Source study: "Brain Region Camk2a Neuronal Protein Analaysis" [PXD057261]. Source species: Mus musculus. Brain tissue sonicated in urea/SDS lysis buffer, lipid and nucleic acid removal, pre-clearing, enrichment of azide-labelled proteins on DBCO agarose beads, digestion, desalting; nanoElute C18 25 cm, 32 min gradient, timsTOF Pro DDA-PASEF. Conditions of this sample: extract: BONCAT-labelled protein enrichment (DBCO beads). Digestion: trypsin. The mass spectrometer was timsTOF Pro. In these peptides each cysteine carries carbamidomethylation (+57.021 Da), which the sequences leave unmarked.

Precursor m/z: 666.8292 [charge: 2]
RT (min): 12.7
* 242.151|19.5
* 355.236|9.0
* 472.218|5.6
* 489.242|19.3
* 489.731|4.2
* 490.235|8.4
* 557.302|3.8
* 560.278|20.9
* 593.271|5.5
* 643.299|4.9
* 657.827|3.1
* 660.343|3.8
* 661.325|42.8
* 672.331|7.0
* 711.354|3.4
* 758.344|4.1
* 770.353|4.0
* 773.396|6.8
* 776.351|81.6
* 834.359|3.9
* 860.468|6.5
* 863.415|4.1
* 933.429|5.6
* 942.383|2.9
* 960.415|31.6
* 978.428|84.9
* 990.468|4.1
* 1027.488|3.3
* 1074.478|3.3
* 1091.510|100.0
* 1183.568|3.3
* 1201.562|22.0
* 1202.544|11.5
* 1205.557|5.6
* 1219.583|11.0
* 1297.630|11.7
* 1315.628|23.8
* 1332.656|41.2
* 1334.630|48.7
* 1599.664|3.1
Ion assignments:
mz,ion
489.242,y4
560.278,y5 +A
661.325,y6 +T
776.351,y7 +D
978.428,y8 +W[+15.9949]
1091.510,y9 +I
1219.583,y10 +Q
242.151,b2 +LQ
355.236,b3 +I
557.302,b4 +W[+15.9949]
672.331,b5 +D
773.396,b6 +T
472.218,y4-17
758.344,y7-18
960.415,y8-18
1074.478,y9-17
1201.562,y10-18
1202.544,y10-17
657.827,precursor-18^2
1332.656,precursor
Match: LQIW[+15.9949]DTAGQER (about even); LQLW[+15.9949]DTAGQER (about even); IQLW[+15.9949]DTAGQER (less likely); IQIW[+15.9949]DTAGQER (less likely)
Leucine and isoleucine cannot be told apart here.